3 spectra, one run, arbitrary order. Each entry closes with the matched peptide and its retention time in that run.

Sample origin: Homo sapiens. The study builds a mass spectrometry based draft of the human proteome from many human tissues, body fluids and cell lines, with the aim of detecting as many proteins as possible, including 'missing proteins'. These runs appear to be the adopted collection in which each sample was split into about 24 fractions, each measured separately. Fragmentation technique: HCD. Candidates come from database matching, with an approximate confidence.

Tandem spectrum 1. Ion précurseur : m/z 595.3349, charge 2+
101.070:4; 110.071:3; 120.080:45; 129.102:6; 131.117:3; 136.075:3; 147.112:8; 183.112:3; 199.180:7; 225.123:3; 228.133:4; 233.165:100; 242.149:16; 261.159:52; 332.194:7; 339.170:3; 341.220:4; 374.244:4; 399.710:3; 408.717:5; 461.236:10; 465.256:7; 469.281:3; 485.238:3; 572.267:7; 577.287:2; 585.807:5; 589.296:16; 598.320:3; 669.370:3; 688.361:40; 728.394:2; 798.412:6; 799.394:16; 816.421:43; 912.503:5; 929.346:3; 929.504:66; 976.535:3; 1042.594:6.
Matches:
  FIIQVQEANK, probability 99%
Fragment ions: {"Q immonium": 101.070, "F immonium": 120.080, "y1-H2O": 129.102, "y1": 147.112, "QV internal": 228.133, "a2": 233.165, "IQ internal": 242.149, "b2": 261.159, "y3": 332.194, "IQV internal": 341.220, "b3": 374.244, "y7-H2O^2": 399.710, "y7^2": 408.717, "y4": 461.236, "y8^2": 465.256, "IQVQ internal": 469.281, "QVQE internal": 485.238, "y5-NH3": 572.267, "y5": 589.296, "y6": 688.361, "y7-H2O": 798.412, "y7-NH3": 799.394, "y7": 816.421, "b8": 929.504, "y9": 1042.594}
Retention time: 37.3 min

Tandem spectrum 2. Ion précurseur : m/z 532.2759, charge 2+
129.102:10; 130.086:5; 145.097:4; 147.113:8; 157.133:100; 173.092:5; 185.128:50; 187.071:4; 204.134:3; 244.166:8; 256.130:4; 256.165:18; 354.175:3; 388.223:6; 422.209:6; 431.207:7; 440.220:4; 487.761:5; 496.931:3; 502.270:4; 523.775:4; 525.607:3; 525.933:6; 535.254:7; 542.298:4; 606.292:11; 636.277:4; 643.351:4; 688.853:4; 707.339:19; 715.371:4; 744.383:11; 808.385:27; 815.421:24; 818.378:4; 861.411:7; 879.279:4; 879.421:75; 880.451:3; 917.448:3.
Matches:
  AIATTAM(ox)GSPK, probability 99%
Fragment ions: {"y1-H2O": 129.102, "y1-NH3": 130.086, "AT-CO internal": 145.097, "y1": 147.113, "a2": 157.133, "AT internal": 173.092, "b2": 185.128, "y2": 244.166, "b3": 256.165, "y7^2": 354.175, "y4": 388.223, "y9-H2O^2": 431.207, "y9^2": 440.220, "y5": 535.254, "y6": 606.292, "y7": 707.339, "y8-CH4SO": 744.383, "y8": 808.385, "y9-CH4SO": 815.421, "y9-H2O": 861.411, "y9": 879.421, "b10": 917.448}
Retention time: 15.2 min

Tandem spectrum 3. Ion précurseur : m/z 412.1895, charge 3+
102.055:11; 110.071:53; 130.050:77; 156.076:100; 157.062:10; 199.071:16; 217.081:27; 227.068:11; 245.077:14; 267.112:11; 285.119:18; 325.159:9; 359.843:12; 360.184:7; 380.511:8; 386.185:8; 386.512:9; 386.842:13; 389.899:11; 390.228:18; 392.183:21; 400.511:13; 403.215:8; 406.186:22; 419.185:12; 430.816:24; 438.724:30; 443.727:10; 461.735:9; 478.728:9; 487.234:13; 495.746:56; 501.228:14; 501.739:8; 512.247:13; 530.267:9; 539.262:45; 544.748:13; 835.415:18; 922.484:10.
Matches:
  (ac)-DSNARHNLEH, probability 99%
Fragment ions: {"E immonium": 102.055, "H immonium": 110.071, "a1": 130.050, "y1": 156.076, "a2": 217.081, "b2-H2O": 227.068, "b2": 245.077, "y2-H2O": 267.112, "y2": 285.119, "y5^2": 325.159, "y9^3": 359.843, "prec-H2O^3": 406.186, "b7^2": 419.185, "y7^2": 438.724, "y8-NH3^2": 487.234, "y8^2": 495.746, "y4": 512.247, "y9^2": 539.262}
Retention time: 10.1 min